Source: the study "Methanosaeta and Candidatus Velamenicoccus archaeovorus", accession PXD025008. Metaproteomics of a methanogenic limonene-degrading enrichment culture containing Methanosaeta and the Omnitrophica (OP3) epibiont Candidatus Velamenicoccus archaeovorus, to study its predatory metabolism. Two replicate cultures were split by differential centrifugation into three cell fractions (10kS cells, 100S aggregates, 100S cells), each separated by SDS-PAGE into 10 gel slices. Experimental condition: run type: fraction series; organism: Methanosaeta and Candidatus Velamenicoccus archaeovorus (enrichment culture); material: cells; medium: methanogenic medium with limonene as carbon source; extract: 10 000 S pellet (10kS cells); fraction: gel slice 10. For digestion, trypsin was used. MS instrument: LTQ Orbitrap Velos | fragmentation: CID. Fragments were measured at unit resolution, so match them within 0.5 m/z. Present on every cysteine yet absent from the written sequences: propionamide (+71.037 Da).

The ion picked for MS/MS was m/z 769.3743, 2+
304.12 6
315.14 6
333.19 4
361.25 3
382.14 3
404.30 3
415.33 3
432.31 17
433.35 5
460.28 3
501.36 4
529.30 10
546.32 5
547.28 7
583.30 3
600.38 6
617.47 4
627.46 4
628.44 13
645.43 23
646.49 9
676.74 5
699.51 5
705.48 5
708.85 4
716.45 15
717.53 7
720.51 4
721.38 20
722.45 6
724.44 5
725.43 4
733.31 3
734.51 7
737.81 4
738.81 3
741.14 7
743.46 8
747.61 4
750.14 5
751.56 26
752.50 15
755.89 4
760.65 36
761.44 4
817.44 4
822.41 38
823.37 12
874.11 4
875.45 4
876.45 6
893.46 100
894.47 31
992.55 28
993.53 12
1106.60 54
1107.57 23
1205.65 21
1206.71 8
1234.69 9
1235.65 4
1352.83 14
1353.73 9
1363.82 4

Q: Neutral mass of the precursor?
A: From (m/z − 1.00728) × 2 we get 1536.734 Da.

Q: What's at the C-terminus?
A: R, arginine.

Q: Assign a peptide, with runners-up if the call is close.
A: GKFVNVATCNEER (prob. 0.99)

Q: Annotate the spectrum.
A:
m/z 304.12: y2
m/z 333.19: b3
m/z 404.30: a4
m/z 432.31: b4
m/z 529.30: y4-H2O or b5-NH3
m/z 546.32: b5
m/z 547.28: y4
m/z 617.47: a6
m/z 627.46: b6-H2O
m/z 628.44: b6-NH3
m/z 645.43: b6
m/z 646.49: b6 isotope
m/z 699.51: b7-NH3
m/z 716.45: b7
m/z 717.53: b7 isotope
m/z 721.38: y5
m/z 722.45: y5 isotope
m/z 741.14: y12 2+
m/z 760.65: prec-H2O 2+
m/z 817.44: b8
m/z 822.41: y6
m/z 823.37: y6 isotope
m/z 875.45: y7-H2O
m/z 876.45: y7-NH3
m/z 893.46: y7
m/z 894.47: y7 isotope
m/z 992.55: y8
m/z 993.53: y8 isotope
m/z 1106.60: y9
m/z 1107.57: y9 isotope
m/z 1205.65: y10
m/z 1206.71: y10 isotope
m/z 1234.69: b11
m/z 1235.65: b11 isotope
m/z 1352.83: y11
m/z 1353.73: y11 isotope
m/z 1363.82: b12

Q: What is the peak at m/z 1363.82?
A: At m/z 1363.82: b12, corresponding to the first 12 residues (GKFVNVATCNEE), charge 1+.

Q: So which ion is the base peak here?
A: Ion: y7. m/z: 893.46. Corresponds to the last 7 residues (ATCNEER), charge 1+.

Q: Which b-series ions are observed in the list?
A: b3, b4, b5, b6, b7, b8, b11 and b12.

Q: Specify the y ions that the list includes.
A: y2, y4, y5, y6, y7, y8, y9, y10, y11 and y12.